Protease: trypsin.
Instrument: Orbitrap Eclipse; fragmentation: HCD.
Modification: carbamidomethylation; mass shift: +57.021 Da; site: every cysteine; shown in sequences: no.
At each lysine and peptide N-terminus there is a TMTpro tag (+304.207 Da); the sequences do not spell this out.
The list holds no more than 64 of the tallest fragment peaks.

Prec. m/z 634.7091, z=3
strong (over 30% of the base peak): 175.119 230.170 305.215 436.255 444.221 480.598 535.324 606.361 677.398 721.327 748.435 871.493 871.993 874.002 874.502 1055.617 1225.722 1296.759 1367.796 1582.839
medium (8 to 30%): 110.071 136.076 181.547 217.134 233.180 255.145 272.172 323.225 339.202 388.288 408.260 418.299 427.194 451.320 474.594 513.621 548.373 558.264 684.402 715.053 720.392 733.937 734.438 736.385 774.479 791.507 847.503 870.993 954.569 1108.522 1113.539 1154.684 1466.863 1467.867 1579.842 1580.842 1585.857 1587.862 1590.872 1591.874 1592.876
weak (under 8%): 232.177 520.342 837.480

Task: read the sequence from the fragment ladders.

Precursor neutral mass is 1901.105 Da (m/z 634.7091, charge state 3+).

The y-ion series, read from the C-terminus, with a start of 19.018 (water plus a proton):
y1 175.119: +156.101 = R
y2 272.172: +97.053 = P
y4 791.507: +519.335 = a gap, perhaps K(+304.21) + S
y5 954.569: +163.062 = Y
y6 1055.617: +101.048 = T
y7 1154.684: +99.067 = V
y8 1225.722: +71.038 = A
y9 1296.759: +71.037 = A
y10 1367.796: +71.037 = A
y11 1466.863: +99.067 = V
Taking the last y ion from MH+ leaves 435.25 = M with the terminal +304.21

From the N-terminus, the b series, with one proton (1.007) as its origin:
b1 436.255: +435.248 = M with the terminal +304.21
b2 535.324: +99.069 = V
b3 606.361: +71.037 = A
b4 677.398: +71.037 = A
b5 748.435: +71.037 = A
b6 847.503: +99.068 = V

Reading, N- to C-terminus: MVAAAVTY[519.335 Da]PR (unresolved stretches are given as masses).

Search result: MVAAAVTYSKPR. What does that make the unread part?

519.335: SK[TMTpro], 519.334 by calculation
Its calculated mass is 1901.105 Da, and the precursor gives 1901.105.

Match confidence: confident
Assigned peaks: 136.08: Imm-Y; 175.12: y1; 255.15: y2-NH3; 272.17: y2; 305.22: intact tag; 408.26: a1; 436.26: b1; 535.32: b2; 606.36: b3; 677.40: b4; 684.40: y10^2; 733.94: y11^2; 734.44: y11^2+i; 748.44: b5; 774.48: y4-NH3; 791.51: y4; 847.50: b6; 954.57: y5; 1055.62: y6; 1154.68: y7; 1225.72: y8; 1296.76: y9; 1367.80: y10; 1466.86: y11; 1467.87: y11+i